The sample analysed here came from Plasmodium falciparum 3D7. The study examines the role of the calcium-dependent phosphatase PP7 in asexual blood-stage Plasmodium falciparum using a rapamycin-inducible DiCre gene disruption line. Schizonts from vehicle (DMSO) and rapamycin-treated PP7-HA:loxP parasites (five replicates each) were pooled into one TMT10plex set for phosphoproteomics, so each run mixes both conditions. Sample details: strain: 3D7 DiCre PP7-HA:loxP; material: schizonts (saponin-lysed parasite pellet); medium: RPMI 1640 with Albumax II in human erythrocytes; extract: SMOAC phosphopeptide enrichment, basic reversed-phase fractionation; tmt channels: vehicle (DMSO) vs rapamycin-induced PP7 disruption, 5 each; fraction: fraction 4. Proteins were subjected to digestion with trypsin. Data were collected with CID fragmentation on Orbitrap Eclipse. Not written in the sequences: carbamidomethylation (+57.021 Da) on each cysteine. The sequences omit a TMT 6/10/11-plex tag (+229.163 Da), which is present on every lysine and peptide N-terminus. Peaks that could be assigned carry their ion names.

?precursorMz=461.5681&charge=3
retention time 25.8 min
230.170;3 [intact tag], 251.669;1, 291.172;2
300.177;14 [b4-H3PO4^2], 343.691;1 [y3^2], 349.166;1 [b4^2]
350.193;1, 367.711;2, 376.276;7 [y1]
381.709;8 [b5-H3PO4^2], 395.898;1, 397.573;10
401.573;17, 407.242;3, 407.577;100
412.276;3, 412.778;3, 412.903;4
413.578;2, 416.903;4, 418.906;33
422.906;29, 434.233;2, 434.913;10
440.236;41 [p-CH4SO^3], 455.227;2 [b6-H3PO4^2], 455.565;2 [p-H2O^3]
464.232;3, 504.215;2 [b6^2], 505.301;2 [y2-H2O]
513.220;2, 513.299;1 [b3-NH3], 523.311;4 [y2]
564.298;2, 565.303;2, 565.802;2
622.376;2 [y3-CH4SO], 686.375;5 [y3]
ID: RGSS(ph)YM(ox)K
Match confidence: 0.85
Other contenders: RGS(ph)SYM(ox)K (0.05)
The site of the modification is ambiguous.
Chemical formula: C50[13C]8H98N13[15N]2O19PS
Precursor error: -0.4 ppm
Explained intensity: 29%
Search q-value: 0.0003
Source protein: Serine/arginine-rich splicing factor 4 (PF3D7_1022400, Q8IJI0)
Neutral mass: 1381.682 Da
Order not fixed by the main ion series: R1-S4